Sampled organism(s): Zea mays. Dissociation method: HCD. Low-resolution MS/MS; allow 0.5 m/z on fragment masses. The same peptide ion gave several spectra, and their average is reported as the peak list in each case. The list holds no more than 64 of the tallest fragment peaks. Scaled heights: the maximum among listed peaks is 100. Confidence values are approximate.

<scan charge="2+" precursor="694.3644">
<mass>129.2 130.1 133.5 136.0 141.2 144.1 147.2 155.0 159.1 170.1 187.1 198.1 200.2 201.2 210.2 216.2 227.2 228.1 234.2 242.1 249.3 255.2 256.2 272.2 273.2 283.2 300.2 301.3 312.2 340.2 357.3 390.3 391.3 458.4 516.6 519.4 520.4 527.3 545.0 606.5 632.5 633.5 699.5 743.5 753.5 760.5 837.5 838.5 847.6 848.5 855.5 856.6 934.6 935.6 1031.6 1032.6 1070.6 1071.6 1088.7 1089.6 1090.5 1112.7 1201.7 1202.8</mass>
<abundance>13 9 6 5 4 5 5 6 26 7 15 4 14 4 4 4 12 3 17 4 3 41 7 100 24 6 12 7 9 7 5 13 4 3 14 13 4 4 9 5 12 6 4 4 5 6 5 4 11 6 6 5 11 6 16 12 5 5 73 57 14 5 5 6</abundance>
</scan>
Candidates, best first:
- WIGPSSQLEGVSK [99%]
Molecular formula: C62H98N16O20 | Matched intensity: 62% | Residues the ladder does not order: G10-V11
Fragment annotation:
- 129.2: y1-H2O
- 147.2: y1
- 216.2: y2-H2O
- 234.2: y2
- 272.2: a2
- 283.2: b2-NH3
- 300.2: b2
- 340.2: b3-NH3
- 357.3: b3
- 390.3: y4
- 391.3: y4 M+1
- 516.6: y10 2+
- 519.4: y5
- 520.4: y5 M+1
- 545.0: y11 2+
- 632.5: y6
- 633.5: y6 M+1
- 743.5: y7-NH3
- 760.5: y7
- 847.6: y8
- 848.5: y8 M+1
- 934.6: y9
- 935.6: y9 M+1
- 1031.6: y10
- 1032.6: y10 M+1
- 1070.6: y11-H2O
- 1071.6: y11-NH3
- 1088.7: y11
- 1089.6: y11 M+1
- 1201.7: y12